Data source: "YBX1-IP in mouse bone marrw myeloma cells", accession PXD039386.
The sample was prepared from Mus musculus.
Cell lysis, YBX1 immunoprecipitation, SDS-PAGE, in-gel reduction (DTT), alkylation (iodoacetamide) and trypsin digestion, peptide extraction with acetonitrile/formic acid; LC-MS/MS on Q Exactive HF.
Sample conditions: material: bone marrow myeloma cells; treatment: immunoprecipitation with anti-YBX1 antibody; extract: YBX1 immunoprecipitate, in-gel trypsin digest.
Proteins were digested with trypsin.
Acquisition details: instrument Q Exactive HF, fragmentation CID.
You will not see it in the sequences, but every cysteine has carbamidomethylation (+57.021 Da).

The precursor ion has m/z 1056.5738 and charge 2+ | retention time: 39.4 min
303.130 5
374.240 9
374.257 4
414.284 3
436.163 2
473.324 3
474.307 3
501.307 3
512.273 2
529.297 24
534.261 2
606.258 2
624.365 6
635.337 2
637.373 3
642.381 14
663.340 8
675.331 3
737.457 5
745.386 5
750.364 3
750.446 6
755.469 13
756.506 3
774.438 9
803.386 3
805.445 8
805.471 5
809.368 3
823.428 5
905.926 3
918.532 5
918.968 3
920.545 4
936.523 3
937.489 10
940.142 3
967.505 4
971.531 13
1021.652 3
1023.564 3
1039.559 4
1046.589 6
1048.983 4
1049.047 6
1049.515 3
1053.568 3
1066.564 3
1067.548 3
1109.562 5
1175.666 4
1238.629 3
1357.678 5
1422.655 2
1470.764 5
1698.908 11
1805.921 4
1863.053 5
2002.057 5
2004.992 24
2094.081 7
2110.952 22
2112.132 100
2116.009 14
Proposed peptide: LISSQLLYQEYSDVVLNK
Certainty: 90%
Modified residues: none
Molecular formula: C96H154N22O31
Monoisotopic mass: 2111.1150 Da
Intensity explained: 49%
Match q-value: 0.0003
Protein's organism: Mus musculus
Order not fixed by the main ion series: L1-Q5, S12-V15, L16-K18
Marked peaks: 303.130 is internal SSQ, 374.240 is y3, 501.307 is a5, 512.273 is b5-NH3, 529.297 is b5, 534.261 is internal LYQE, 624.365 is b6-H2O, 642.381 is b6, 737.457 is b7-H2O, 755.469 is b7, 774.438 is y7, 918.532 is b8, 937.489 is y8, 1046.589 is b9, 1049.515 is y9-NH3, 1357.678 is y11, 1470.764 is y12, 2112.132 is precursor